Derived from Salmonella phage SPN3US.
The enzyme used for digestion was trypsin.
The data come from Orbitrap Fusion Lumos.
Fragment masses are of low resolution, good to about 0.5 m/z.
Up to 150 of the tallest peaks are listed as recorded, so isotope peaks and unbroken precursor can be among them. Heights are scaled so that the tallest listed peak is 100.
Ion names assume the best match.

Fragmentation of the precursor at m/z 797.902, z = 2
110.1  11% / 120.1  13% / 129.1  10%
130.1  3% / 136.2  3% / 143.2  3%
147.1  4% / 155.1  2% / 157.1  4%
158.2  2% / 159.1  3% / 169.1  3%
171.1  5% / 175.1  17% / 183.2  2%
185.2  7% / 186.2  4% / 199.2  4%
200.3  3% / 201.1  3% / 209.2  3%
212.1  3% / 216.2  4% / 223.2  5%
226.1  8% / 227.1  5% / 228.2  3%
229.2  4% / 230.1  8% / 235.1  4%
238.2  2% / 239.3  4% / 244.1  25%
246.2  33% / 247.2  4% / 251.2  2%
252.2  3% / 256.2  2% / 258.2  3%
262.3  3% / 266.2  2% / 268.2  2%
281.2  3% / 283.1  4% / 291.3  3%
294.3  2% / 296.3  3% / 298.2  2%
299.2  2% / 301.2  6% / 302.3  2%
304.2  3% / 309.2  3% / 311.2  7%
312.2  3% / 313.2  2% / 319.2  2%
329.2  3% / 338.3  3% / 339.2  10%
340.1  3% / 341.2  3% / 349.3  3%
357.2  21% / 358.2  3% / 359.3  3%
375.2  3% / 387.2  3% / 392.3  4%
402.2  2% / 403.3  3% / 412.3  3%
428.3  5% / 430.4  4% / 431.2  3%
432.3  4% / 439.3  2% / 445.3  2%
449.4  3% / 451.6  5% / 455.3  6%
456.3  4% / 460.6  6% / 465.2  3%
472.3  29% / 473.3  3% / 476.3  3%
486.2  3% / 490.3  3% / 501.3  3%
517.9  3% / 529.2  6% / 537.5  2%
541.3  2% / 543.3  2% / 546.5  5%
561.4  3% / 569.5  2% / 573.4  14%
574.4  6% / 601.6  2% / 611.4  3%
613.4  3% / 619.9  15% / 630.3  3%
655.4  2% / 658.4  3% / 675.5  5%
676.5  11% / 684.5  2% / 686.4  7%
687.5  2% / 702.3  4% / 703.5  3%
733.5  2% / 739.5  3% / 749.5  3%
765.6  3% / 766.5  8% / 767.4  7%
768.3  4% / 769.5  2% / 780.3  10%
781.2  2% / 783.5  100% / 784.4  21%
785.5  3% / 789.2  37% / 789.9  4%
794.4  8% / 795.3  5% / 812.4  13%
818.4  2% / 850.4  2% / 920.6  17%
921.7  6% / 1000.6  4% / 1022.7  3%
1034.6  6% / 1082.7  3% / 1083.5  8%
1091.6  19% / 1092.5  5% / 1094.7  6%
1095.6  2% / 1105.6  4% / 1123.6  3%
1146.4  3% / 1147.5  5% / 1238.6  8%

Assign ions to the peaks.
110.1 imm(H), 120.1 imm(F), 157.1 y1-H2O, 175.1 y1, 216.2 a2, 226.1 b2-H2O, 244.1 b2, 246.2 y2, 329.2 a3, 339.2 b3-H2O, 357.2 b3, 375.2 y3, 472.3 y4, 473.3 y4 M+1, 476.3 a4, 543.3 b5-H2O, 561.4 b5, 573.4 y5, 574.4 y5 M+1, 619.9 y11++, 658.4 b6-NH3, 676.5 y12++, 686.4 y6, 687.5 y6 M+1, 766.5 y7-NH3, 783.5 y7, 784.4 y7 M+1, 789.2 p-H2O++, 794.4 b7-H2O, 812.4 b7, 920.6 y8, 921.7 y8 M+1, 1034.6 y9, 1091.6 y10, 1092.5 y10 M+1, 1105.6 b10-H2O, 1123.6 b10

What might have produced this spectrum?
ENLFGNHPLTPEAR
Match probability: 0.99

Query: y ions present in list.
y1, y2, y3, y4, y5, y6, y7, y8, y9, y10, y11 and y12.

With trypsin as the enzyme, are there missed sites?
None present.

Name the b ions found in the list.
b2, b3, b5, b7 and b10.